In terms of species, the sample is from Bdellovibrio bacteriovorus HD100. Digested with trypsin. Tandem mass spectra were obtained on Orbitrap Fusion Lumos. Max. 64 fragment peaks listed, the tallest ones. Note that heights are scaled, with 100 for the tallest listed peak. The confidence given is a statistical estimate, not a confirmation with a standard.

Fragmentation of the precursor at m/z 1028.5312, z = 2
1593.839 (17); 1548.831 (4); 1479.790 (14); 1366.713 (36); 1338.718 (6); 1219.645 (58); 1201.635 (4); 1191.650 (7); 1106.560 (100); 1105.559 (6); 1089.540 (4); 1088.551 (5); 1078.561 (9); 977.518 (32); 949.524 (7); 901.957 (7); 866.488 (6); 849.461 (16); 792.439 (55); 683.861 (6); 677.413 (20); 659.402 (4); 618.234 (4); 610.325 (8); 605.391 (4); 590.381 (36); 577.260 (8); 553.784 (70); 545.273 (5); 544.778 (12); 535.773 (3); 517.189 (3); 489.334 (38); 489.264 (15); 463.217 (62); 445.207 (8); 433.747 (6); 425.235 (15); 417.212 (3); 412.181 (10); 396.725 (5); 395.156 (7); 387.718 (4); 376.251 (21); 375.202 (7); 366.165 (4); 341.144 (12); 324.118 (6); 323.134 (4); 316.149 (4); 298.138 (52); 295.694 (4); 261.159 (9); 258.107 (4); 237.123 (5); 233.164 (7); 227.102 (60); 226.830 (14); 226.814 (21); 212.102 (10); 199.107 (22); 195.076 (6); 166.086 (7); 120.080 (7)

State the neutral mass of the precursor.
M = (m/z − 1.00728) × 2 = 2055.048 Da.

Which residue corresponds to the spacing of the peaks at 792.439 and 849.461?
Between the peaks lies a gap of 57.022, matching glycine (G), for which the residue mass is 57.021.

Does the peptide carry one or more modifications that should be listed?
Yes: a TMTpro tag on the N-terminus.

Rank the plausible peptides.
1) [TMTpro]-AITSDGQEIFLNPEAF | secure, 99%

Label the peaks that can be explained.
immonium F at 120.08, y1 at 166.09, int. PE-28 at 199.11, int. NP at 212.10, int. PE at 227.10, int. IF-28 at 233.16, y2 at 237.12, int. QE at 258.11, int. IF at 261.16, int. PEA at 298.14, int. NPE-18 at 323.13, int. NPE at 341.14, y3 at 366.17, int. FLN at 375.20, b1 at 376.25, int. NPEA at 412.18, y4-18 at 445.21, y4 at 463.22, b2 at 489.33, y5 at 577.26, b3 at 590.38, b4-18 at 659.40, b4 at 677.41, b5 at 792.44, b6 at 849.46, a7 at 949.52, b7 at 977.52, a8 at 1078.56, b8-18 at 1088.55, b8-17 at 1089.54, b8 at 1106.56, a9 at 1191.65, b9-18 at 1201.64, b9 at 1219.65, a10 at 1338.72, b10 at 1366.71, b11 at 1479.79, b12 at 1593.84

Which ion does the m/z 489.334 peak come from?
The peak at m/z 489.334 is the ion b2, which here means the first 2 residues (AI), charge 1+.